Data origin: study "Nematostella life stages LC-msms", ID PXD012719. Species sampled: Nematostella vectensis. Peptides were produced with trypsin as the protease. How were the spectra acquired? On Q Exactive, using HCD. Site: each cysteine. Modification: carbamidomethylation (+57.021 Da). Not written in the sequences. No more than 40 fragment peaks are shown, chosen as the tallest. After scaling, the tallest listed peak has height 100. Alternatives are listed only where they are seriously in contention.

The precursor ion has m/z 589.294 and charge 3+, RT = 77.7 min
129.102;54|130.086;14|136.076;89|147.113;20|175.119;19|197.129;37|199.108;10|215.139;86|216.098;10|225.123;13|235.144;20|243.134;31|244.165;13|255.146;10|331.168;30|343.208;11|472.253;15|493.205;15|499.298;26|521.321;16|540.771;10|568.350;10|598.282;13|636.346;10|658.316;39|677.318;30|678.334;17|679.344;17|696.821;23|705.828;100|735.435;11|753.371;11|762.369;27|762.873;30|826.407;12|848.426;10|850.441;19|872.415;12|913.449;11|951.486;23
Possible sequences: {"ELLGGTDETDVDRFAK": "99%"}
Elemental formula: C75H120N20O29
Bond coverage: 10 of 15
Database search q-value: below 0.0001
Observed mass: 1764.860 Da
Order not fixed by the main ion series: E1-L2, G5-T6, D10-V11, R13-A15
Annotated peaks: y_13^2 (705.828) | a_2 (215.139) | y_1-H2O (129.102) | b_2 (243.134) | y_12^2 (677.318) | y_14^2 13C (762.873) | y_14^2 (762.369) | y_13-H2O^2 (696.821) | y_8 (951.486) | y_1 (147.113) | y_7 (850.441) | y_4 (521.321) | y_1-NH3 (130.086) | y_10^2 (598.282) | b_2-H2O (225.123) | y_14-H2O^2 (753.371) | y_5 (636.346) | y_9^2 (540.771) | internal-GGT (216.098)